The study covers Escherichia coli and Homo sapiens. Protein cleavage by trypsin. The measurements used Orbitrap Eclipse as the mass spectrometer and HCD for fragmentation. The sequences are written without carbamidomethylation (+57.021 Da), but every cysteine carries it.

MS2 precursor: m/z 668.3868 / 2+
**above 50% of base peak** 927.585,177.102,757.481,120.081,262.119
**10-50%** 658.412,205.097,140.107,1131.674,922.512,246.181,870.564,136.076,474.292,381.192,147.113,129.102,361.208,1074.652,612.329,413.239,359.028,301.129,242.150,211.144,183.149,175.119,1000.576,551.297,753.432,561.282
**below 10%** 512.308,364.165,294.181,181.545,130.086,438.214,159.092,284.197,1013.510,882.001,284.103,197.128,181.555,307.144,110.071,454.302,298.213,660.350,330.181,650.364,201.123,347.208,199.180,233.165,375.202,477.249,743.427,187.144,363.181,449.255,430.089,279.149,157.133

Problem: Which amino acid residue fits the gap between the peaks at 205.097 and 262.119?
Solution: It works out to 57.022, which fits glycine (G) (residue mass 57.021).

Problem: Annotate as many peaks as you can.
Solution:
120.081	imm. F
129.102	y1-H2O
130.086	y1-NH3
147.113	y1
177.102	a2
205.097	b2
246.181	y2
262.119	b3
284.197	int. VK(+56.03)
298.213	int. K(+56.03)L
361.208	y3
375.202	int. GFGL
413.239	int. K(+56.03)LD
454.302	int. GLVK(+56.03)
474.292	y4
512.308	int. VK(+56.03)LD
561.282	b6-H2O
658.412	y5
660.350	b7-H2O
757.481	y6
870.564	y7
927.585	y8
1074.652	y9
1131.674	y10

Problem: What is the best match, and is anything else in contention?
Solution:
- GFGFGLVK(+56.03)LDVK (probable)

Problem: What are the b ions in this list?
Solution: b2 and b3.